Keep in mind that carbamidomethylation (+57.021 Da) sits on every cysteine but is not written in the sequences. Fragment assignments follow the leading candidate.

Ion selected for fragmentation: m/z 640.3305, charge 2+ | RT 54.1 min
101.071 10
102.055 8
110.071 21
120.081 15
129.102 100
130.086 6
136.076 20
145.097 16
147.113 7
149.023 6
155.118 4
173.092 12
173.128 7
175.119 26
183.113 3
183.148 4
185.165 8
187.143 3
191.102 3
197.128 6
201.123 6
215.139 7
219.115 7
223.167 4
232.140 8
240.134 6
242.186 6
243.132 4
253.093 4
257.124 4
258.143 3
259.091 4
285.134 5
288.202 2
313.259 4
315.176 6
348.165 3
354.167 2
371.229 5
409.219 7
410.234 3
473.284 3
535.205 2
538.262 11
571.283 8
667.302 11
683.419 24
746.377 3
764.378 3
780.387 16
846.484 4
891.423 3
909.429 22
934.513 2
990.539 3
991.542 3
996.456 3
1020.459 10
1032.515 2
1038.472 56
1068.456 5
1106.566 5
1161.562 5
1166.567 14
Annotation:
175.119,y1 +R
409.219,y3 +SF
538.262,y4 +E
667.302,y5 +E
780.387,y6 +L
909.429,y7 +E
1038.472,y8 +E
1166.567,y9 +K
242.186,b2 +LK
371.229,b3 +E
891.423,y7-H2O
1020.459,y8-H2O
102.055,imm(E)
120.081,imm(F)
Call: LKEELEESFR (0.99)
Chemical formula: C56H90N14O20
Precursor mass error: +0.7 ppm
Explained intensity: 35%
Bonds covered: 8 of 9
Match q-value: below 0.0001

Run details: Taxon: Schistosoma mansoni. The study maps the proteins of the esophagus and gut of adult Schistosoma mansoni to find vaccine candidates targeted by protective immunity. Dissected esophageal fragments and male heads were compared by shotgun proteomics with the posterior third of the male body, used as a reference proteome for relative quantification. Conditions of this sample: material: male posterior third (back end); time: adult, 45 days after mouse infection; sex: male. Digestion: trypsin.